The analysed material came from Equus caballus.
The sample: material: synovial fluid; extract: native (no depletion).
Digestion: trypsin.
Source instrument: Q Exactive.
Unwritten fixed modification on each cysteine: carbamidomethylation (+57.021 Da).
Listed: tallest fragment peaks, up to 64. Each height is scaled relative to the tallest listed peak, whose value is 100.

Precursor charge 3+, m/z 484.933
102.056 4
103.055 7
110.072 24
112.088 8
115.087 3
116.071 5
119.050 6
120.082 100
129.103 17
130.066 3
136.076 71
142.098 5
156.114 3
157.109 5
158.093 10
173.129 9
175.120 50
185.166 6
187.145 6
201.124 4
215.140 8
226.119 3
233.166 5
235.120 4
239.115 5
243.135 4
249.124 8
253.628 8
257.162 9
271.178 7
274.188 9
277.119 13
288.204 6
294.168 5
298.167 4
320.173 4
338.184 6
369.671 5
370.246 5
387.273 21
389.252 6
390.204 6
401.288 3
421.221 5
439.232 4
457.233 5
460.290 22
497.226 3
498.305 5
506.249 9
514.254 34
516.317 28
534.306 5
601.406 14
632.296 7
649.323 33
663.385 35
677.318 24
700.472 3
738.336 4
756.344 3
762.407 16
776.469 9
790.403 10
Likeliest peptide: RWNGYLFELVR (prob. 99%)
Modifications: none
Share of listed intensity explained: 68%
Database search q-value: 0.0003
Species: Equus caballus
Order not fixed by the main ion series: R1-N3
Ion assignments: Imm-E = 102.056, Imm-R-NH3 = 112.088, Imm-F = 120.082, Imm-Y = 136.076, y1-H2O = 157.109, y1-NH3 = 158.093, y1 = 175.120, internal-EL-CO = 215.140, internal-EL = 243.135, internal-FE-CO = 249.124, y2-NH3 = 257.162, y2 = 274.188, internal-FE = 277.119, y3-NH3 = 370.246, y3 = 387.273, internal-LFE = 390.204, b3 = 457.233, b4-NH3 = 497.226, y4-H2O = 498.305, b4 = 514.254, y4 = 516.317, a5 = 649.323, y5 = 663.385, b5 = 677.318, a6 = 762.407, y6 = 776.469, b6 = 790.403
Probably co-isolated: SLHTLFGDKLCTVATLR, charge 4, m/z 483.77; its peaks: b2 = 201.124, y2 = 288.204, b3 = 338.184, y3 = 389.252, b4 = 439.232, y4 = 460.290